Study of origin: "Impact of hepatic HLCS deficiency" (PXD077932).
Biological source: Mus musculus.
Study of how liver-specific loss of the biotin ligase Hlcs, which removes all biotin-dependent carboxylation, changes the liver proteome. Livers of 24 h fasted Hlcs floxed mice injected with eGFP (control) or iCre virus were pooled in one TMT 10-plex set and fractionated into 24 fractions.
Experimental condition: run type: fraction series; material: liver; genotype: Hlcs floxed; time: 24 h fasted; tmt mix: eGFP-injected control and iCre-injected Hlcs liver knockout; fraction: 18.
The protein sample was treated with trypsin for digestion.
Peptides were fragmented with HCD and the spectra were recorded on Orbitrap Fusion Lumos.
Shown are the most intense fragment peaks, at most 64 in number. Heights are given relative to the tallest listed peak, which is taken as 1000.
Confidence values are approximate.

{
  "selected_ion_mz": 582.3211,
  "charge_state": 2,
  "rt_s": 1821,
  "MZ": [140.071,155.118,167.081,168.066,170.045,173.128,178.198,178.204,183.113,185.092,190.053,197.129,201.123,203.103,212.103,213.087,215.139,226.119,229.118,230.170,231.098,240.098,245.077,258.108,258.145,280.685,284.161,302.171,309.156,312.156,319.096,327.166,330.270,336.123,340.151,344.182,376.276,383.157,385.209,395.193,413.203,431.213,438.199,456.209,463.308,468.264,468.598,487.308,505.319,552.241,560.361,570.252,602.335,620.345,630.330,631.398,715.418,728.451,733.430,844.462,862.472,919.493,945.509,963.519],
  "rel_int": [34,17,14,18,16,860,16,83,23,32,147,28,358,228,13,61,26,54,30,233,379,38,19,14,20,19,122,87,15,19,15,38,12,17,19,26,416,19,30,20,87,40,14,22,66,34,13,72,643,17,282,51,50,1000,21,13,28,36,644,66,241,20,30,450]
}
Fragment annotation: 376.276 is y1 +K(tmt) | 505.319 is y2 +E | 620.345 is y3 +D | 733.430 is y4 +I | 862.472 is y5 +E | 963.519 is y6 +T | 201.123 is b2 +TV | 302.171 is b3 +T | 431.213 is b4 +E | 487.308 is y2-H2O | 602.335 is y3-H2O | 715.418 is y4-H2O | 844.462 is y5-H2O | 945.509 is y6-H2O | 183.113 is b2-H2O | 284.161 is b3-H2O | 413.203 is b4-H2O | 173.128 is a2 | 203.103 is internal TE-CO | 213.087 is internal TE-H2O | 229.118 is internal ID | 231.098 is internal TE | 245.077 is internal DE | 344.182 is internal TEI | 230.170 is tag ion
Peptide: TVTEIDEK(tmt)
Estimated confidence: confident, 99%
Lower-ranked matches: none found
Calculated monoisotopic mass: 1162.6284 Da | Intensity explained: 82% | Bonds covered: 6 of 7 | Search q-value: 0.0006 | Source protein: Proteasome activator complex subunit 3 (Psme3, P61290) | Residues: 205-212 | Taxon: Mus musculus